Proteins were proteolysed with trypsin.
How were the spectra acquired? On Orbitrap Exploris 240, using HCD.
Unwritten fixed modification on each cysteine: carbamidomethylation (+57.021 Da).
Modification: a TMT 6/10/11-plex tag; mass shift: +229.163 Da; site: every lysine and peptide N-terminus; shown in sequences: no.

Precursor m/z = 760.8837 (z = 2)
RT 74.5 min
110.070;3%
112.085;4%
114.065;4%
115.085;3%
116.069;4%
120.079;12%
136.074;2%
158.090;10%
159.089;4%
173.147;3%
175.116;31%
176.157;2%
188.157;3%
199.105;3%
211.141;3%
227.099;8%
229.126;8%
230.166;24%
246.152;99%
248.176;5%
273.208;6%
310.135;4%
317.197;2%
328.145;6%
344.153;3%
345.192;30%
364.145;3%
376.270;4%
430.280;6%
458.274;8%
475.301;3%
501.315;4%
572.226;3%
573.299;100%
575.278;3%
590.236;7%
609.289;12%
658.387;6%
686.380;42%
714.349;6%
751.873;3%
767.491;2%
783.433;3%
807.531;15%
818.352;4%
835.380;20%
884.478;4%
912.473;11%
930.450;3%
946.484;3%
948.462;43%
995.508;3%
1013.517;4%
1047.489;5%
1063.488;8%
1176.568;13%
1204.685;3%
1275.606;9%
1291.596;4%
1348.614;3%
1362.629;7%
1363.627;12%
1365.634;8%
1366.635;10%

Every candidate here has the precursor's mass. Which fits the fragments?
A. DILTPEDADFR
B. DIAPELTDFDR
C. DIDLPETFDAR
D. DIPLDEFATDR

It is C, DIDLPETFDAR.

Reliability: 99%
Peak annotations: y1 at 175.116; y2 at 246.152; y5 at 609.289; y7 at 835.380; y8 at 948.462; y9 at 1063.488; y10 at 1176.568; b1 at 345.192; b2 at 458.274; b3 at 573.299; b4 at 686.380; b5 at 783.433; b6 at 912.473; b7 at 1013.517; b9 at 1275.606; y1-NH3 at 158.090; y2-NH3 at 229.126; y3-NH3 at 344.153; y7-NH3 at 818.352; y8-H2O at 930.450; b7-H2O at 995.508; a1 at 317.197; a2 at 430.280; a4 at 658.387; a6 at 884.478; precursor-H2O++ at 751.873; int PE-CO at 199.105; int LP at 211.141; int PE at 227.099; int PET-H2O at 310.135; int PET at 328.145; int TFD at 364.145; int PETFD at 590.236; imm. R-NH3 at 112.085; imm. F at 120.079; tag ion at 230.166